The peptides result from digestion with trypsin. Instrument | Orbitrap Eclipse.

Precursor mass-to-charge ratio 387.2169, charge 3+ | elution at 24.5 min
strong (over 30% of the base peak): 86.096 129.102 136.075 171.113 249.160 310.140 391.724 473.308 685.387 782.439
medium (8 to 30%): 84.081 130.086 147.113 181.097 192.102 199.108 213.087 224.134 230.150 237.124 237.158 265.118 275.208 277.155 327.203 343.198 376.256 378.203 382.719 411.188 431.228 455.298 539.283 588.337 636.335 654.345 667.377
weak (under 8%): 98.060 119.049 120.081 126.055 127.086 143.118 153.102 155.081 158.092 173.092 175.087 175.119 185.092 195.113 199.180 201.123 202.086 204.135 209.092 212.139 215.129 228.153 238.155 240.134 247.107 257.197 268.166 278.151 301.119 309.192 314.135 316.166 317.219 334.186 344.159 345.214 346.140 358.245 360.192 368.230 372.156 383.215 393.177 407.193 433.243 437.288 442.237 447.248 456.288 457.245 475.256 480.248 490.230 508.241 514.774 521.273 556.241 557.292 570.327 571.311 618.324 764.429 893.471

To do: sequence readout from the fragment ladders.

The precursor ion at m/z 387.2169 carries charge 3+, so its neutral mass is 1158.629 Da.

Reading from the C-terminal end, the y series starts at water plus a proton (19.018):
y1 147.113: +128.095 = K
y2 275.208: +128.095 = K
y3 376.256: +101.048 = T
y4 473.308: +97.052 = P
y5 588.337: +115.029 = D
y6 685.387: +97.050 = P
y7 782.439: +97.052 = P
Final y -> MH+: 377.20 = unidentified residues

b ions, from the N-terminus, starting at a proton (1.007):
b2 277.155: +276.148 = a gap, perhaps L/I + Y
b3 378.203: +101.048 = T
b4 475.256: +97.053 = P

Sequence with mass gaps: {276.148}TPPDPTKK.

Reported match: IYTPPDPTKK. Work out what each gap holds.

276.148: IY, 276.147 by calculation
Total: 1158.628 Da calculated, 1158.629 Da from the precursor.

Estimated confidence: secure, 99%
Assignments: 84.08 K-NH3 immonium; 86.10 L/I immonium; 129.10 y1-H2O; 130.09 y1-NH3; 136.08 Y immonium; 147.11 y1; 171.11 TP-CO internal; 181.10 TP-H2O internal; 185.09 PD-CO internal; 195.11 PP internal; 199.11 TP internal; 212.14 TK-H2O internal; 213.09 PD internal; 228.15 y4-H2O(2+); 230.15 TK internal; 237.12 YT-CO internal; 237.16 y4(2+); 247.11 YT-H2O internal; 249.16 a2; 257.20 y2-H2O; 265.12 YT internal; 275.21 y2; 277.16 b2; 309.19 PTK-H2O internal; 310.14 PPD internal; 314.14 DPT internal; 327.20 PTK internal; 343.20 y6(2+); 358.25 y3-H2O; 360.19 b3-H2O; 376.26 y3; 378.20 b3; 382.72 y7-H2O(2+); 383.22 y7-NH3(2+); 391.72 y7(2+); 407.19 PPDP internal; 411.19 TPPD internal; 433.24 y8-H2O(2+); 455.30 y4-H2O; 457.25 b4-H2O; 473.31 y4; 475.26 b4; 508.24 PPDPT internal; 514.77 y9-H2O(2+); 539.28 PDPTK internal; 570.33 y5-H2O; 571.31 y5-NH3; 588.34 y5; 636.34 PPDPTK internal; 667.38 y6-H2O; 685.39 y6; 764.43 y7-H2O; 782.44 y7